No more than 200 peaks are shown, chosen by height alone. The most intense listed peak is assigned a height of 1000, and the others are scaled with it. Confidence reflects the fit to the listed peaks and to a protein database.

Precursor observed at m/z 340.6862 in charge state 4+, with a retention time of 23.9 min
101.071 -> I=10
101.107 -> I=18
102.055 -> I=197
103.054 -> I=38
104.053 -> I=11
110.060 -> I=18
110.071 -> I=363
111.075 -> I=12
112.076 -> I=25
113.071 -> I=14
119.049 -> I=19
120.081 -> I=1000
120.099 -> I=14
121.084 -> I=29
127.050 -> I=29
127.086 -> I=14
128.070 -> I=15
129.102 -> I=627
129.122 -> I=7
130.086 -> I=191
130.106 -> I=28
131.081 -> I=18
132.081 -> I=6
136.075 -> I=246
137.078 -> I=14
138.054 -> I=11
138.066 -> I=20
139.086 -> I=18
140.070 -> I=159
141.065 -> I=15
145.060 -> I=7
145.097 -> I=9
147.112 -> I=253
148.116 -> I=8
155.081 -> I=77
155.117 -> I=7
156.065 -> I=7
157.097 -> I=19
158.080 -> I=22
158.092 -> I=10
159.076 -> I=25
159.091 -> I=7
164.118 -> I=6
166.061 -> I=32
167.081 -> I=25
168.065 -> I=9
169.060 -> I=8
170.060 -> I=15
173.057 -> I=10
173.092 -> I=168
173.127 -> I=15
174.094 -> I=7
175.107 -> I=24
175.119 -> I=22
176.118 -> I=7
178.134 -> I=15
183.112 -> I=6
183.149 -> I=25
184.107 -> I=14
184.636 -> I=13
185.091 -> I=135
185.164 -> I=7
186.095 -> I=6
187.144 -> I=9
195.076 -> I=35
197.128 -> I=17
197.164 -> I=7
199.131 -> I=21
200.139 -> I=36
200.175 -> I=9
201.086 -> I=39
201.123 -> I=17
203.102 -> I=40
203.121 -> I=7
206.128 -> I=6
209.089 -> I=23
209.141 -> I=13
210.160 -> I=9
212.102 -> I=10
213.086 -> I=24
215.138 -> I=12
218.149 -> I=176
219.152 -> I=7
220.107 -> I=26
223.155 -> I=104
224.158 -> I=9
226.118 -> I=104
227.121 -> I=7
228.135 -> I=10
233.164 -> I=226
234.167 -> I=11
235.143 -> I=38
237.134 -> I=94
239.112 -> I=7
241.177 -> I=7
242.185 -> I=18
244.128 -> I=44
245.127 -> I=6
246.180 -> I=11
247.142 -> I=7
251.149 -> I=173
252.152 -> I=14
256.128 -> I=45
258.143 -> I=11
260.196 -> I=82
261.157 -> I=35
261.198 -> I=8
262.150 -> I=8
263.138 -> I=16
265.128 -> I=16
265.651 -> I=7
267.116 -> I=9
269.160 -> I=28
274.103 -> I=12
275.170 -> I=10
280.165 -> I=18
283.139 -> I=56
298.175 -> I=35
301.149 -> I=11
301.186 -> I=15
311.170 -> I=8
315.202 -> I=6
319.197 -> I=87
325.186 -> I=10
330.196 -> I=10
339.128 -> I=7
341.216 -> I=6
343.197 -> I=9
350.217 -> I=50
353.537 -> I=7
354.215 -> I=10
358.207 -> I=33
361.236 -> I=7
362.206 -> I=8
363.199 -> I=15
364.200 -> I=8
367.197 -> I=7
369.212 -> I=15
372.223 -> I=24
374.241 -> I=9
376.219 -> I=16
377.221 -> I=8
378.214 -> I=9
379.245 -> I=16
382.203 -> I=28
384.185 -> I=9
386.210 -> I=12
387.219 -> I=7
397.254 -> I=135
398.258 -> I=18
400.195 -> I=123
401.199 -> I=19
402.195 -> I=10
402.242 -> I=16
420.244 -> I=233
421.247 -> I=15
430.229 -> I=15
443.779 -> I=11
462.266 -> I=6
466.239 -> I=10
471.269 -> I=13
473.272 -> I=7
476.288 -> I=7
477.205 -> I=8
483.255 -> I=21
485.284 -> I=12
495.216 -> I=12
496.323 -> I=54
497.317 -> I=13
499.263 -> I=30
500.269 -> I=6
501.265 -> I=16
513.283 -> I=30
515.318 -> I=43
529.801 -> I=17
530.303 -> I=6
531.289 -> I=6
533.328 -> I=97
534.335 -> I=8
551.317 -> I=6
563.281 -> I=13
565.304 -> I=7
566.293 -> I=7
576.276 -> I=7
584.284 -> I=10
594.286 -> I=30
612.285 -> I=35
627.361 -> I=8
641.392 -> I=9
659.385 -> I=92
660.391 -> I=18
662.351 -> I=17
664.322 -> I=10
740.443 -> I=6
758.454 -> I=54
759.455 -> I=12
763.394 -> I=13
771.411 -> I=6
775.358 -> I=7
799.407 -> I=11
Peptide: AETGDKVYVHLK
Posterior probability: 0.99
Modified residues: none | Theoretical neutral mass: 1358.7194 Da | Mass error: -2.7 ppm | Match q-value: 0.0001 | Observed mass: 1358.716 Da
Annotation: 101.107 -> imm(K), 102.055 -> imm(E), 110.071 -> imm(H), 111.075 -> imm(H)+i, 129.102 -> y1-H2O, 130.086 -> y1-NH3, 130.106 -> y1-H2O+i, 136.075 -> imm(Y), 137.078 -> imm(Y)+i, 147.112 -> y1, 148.116 -> y1+i, 173.092 -> a2, 174.094 -> a2+i, 199.131 -> y3²⁺, 201.086 -> b2, 242.185 -> y2-H2O, 260.196 -> y2, 261.198 -> y2+i, 274.103 -> TGD internal, 301.149 -> GDK internal, 330.196 -> y5²⁺, 343.197 -> DKV internal, 350.217 -> VHL internal, 353.537 -> y9³⁺, 362.206 -> VYV internal, 379.245 -> y3-H2O, 387.219 -> y10³⁺, 397.254 -> y3, 398.258 -> y3+i, 400.195 -> YVH internal, 401.199 -> YVH internal+i, 402.195 -> TGDK internal, 430.229 -> y11³⁺, 443.779 -> y7²⁺, 496.323 -> y4, 499.263 -> VYVH internal, 500.269 -> VYVH internal+i, 513.283 -> YVHL internal, 529.801 -> y9²⁺, 530.303 -> y9²⁺+i, 659.385 -> y5, 660.391 -> y5+i, 758.454 -> y6, 759.455 -> y6+i

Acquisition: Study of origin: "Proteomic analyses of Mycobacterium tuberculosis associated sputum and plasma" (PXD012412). Organisms in this study: Mycobacterium tuberculosis and Homo sapiens. The sample: material: blood plasma; extract: FASP tryptic digest. The digest was prepared with trypsin. The measurements used Q Exactive as the mass spectrometer and HCD for fragmentation.